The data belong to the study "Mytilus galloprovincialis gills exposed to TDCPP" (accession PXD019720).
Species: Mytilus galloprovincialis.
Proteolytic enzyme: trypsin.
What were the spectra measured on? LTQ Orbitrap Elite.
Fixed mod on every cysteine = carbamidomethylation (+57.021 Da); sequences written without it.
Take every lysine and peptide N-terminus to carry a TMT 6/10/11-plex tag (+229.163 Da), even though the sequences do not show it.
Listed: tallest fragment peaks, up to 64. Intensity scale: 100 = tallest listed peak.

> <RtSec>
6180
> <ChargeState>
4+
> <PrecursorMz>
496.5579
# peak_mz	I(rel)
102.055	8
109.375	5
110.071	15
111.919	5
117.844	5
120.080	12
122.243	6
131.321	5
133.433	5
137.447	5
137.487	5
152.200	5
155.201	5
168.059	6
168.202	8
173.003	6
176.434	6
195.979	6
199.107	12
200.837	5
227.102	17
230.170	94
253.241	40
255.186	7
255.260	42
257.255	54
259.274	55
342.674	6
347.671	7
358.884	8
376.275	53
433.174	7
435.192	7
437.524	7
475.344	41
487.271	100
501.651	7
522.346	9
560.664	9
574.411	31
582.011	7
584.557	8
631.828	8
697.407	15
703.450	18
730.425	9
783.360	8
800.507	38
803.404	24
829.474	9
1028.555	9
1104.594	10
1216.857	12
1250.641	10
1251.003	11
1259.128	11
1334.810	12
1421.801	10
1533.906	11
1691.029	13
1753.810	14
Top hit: EAGPLEKPEVVK [0.99]
Elemental formula: C82[13C]12H158N17[15N]3O25
Monoisotopic mass: 1982.2021 Da
Explained intensity: 39%
Bonds covered: 7 of 11
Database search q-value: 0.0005
Protein match: 40S ribosomal protein S15 (MGAL_10B062415, A0A8B6H0Q4)
Annotation:
  102.055 immonium E
  230.170 tag ion
  376.275 y1
  475.344 y2
  487.271 b3
  574.411 y3
  697.407 b5
  703.450 y4
  800.507 y5